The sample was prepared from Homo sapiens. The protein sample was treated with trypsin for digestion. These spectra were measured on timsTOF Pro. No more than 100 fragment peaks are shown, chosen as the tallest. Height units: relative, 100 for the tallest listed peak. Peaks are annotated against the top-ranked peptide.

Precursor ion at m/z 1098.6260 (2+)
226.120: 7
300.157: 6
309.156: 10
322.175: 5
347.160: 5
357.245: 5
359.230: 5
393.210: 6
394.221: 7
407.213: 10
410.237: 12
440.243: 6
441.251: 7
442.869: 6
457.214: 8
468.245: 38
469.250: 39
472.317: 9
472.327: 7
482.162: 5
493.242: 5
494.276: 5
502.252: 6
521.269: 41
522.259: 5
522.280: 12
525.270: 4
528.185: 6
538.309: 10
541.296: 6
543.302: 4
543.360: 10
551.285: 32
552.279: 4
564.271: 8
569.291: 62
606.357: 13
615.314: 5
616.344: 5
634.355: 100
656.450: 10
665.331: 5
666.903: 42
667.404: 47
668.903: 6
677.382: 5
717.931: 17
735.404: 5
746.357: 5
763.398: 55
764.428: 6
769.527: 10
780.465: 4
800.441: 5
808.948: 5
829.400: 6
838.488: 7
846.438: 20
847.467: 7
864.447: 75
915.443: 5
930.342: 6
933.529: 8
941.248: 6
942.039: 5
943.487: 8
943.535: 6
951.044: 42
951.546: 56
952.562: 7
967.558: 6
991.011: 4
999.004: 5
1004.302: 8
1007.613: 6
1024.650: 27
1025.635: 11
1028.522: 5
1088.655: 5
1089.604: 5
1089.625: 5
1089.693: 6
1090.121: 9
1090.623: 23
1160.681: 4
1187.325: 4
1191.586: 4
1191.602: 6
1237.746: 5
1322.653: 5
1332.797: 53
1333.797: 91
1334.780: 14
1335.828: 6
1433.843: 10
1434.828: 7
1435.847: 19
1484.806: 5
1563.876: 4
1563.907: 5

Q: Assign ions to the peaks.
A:
472.327: y(4)
543.360: y(5) +A
656.450: y(6) +L
769.527: y(7) +L
1024.650: y(10) +PSA
1332.797: y(13) +PPN
666.903: y(13)(2+)
1433.843: y(14) +T
838.488: y(16)(2+) +LE
951.044: y(18)(2+) +PQ
393.210: b(4)
521.269: b(5) +Q
634.355: b(6) +L
763.398: b(7) +E
864.447: b(8) +T
942.039: y(18)-18(2+)
616.344: b(6)-18
846.438: b(8)-18
943.487: b(9)-18
606.357: a(6)
735.404: a(7)
1089.625: prec-18(2+)
309.156: int(PPN)
410.237: int(ALPQ)
468.245: int(PQLE)
493.242: int(PPNPS)
569.291: int(PQLET)
667.404: y(13)(2+) isotope
951.546: y(18)(2+) isotope
1090.121: prec-18(2+) isotope

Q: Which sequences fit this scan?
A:
  (-17.03)-QALPQLETPPNPSALLALLAR (confidence 99%)

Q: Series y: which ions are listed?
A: y4, y5, y6, y7, y10, y13, y14, y16 and y18.

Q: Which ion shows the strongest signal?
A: The ion observed at m/z 634.355 is b(6). It represents the first 6 residues (QALPQL), charge 1+.